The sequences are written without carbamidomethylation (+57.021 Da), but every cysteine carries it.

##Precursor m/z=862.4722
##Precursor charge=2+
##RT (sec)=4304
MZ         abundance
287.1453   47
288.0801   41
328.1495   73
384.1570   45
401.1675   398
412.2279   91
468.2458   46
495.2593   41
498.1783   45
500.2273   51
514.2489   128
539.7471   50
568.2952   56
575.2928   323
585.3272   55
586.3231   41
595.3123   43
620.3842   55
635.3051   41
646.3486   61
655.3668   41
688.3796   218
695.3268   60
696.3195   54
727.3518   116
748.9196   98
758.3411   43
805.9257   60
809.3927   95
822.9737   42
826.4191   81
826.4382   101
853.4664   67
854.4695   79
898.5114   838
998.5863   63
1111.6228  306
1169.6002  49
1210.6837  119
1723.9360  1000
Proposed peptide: LDGDLVNVPLLYHQK (99%)
Modifications: none
Precursor error: -0.4 ppm
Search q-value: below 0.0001
Peak assignments:
288.0801,int(DGD)
401.1675,b4
412.2279,y3
514.2489,b5
575.2928,y4
595.3123,b6-H2O
688.3796,y5
727.3518,b7
805.9257,y14++
809.3927,b8-NH3
826.4382,b8
853.4664,precursor-H2O++
898.5114,y7
1111.6228,y9
1210.6837,y10
1723.9360,precursor

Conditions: enzyme=trypsin. Instrument = timsTOF Pro.